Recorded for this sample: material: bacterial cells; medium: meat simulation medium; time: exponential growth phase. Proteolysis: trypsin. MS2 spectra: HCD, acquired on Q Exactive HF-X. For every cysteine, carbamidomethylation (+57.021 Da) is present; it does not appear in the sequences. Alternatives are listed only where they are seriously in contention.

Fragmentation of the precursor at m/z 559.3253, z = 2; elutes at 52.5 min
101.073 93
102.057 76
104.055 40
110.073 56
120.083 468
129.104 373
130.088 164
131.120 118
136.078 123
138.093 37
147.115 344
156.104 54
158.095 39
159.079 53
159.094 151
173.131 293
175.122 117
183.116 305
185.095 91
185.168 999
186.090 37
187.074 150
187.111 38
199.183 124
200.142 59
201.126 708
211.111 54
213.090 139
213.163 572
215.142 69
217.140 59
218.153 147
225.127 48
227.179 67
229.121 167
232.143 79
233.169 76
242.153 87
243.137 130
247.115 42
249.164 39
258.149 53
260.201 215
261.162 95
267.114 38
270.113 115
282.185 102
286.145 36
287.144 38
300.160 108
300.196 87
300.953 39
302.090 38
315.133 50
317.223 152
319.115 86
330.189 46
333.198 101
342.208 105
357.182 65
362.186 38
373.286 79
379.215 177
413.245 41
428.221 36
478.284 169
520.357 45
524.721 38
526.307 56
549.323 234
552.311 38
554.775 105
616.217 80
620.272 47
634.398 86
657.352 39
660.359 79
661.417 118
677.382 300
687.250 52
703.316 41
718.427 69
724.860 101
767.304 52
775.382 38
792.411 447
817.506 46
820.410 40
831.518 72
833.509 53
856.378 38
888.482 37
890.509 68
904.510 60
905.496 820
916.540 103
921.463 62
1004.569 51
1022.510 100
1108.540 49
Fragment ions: 101.073 [imm. Q], 120.083 [imm. F], 158.095 [y1-NH3], 175.122 [y1], 185.168 [a2], 213.163 [b2], 232.143 [y2], 315.133 [internal DQA], 357.182 [internal LDQ], 362.186 [y3-NH3], 379.215 [y3], 428.221 [internal LDQA], 478.284 [y4], 549.323 [y5], 552.311 [b5-NH3], 660.359 [y6-NH3], 677.382 [y6], 775.382 [y7-NH3], 792.411 [y7], 905.496 [y8], 1004.569 [y9]
Plausible peptides:
#1 LVLDQAVFGR: 90%
PTMs: none
Calculated mass: 1116.6291 Da
Mass error: +6.2 ppm
Cleavages seen: 9 of 9
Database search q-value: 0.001
Protein: Lipid II isoglutaminyl synthase (glutamine-hydrolyzing) subunit MurT (murT, A0A1D2LSK5)
Residues: 297-306
Organism: Brochothrix thermosphacta
Neutral mass: 1116.636 Da
Stretches of unproven order: none